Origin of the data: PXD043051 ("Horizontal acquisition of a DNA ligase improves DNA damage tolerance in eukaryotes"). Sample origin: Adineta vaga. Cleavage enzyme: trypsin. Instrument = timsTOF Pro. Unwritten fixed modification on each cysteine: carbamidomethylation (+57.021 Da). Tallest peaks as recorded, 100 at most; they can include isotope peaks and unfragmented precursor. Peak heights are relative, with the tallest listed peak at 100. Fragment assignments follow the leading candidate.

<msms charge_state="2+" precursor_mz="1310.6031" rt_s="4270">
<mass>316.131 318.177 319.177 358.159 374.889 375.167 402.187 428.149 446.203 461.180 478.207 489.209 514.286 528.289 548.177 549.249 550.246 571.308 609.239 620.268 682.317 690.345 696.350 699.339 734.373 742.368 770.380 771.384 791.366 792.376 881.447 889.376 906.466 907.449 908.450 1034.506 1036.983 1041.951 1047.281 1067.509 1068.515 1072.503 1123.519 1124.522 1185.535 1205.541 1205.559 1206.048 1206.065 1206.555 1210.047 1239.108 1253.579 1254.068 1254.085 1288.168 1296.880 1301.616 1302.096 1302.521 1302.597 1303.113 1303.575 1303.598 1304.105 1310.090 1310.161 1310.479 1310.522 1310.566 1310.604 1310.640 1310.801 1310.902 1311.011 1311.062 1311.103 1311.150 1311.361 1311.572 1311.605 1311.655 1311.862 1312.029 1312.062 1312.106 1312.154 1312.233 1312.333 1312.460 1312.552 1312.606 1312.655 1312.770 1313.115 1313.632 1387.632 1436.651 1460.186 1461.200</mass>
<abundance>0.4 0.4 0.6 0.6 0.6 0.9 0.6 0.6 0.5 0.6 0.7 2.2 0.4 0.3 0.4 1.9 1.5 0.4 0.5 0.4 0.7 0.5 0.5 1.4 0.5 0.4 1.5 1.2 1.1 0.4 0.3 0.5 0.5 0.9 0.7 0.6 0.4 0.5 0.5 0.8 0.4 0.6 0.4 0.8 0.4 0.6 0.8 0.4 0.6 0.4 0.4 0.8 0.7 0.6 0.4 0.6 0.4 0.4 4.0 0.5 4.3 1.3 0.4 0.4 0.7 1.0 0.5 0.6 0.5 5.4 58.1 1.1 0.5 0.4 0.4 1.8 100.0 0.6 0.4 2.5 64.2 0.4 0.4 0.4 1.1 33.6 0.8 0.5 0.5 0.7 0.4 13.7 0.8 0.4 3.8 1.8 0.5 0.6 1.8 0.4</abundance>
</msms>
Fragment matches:
  318.177 y3
  478.207 y4
  549.249 y5
  791.366 y7
  1123.519 y20 2+
  1253.579 y22 2+
  375.167 b3
  489.209 b4
  699.339 b6
  770.380 b7
  907.449 b8
  1185.535 b10
  1387.632 b12
  461.180 y4-NH3
  682.317 b6-NH3
  1301.616 prec-H2O 2+
  1302.096 prec-NH3 2+
  1310.604 prec 2+
  771.384 b7 isotope
  908.450 b8 isotope
  1254.085 y22 2+ isotope
  1302.597 prec-NH3 2+ isotope
Interpretation: NPYNPIAHYDTTAEEILEACNGK
Match confidence: 0.50
Alternatives: NPYNPIAHYDTTAEEIIEACNGK (0.50)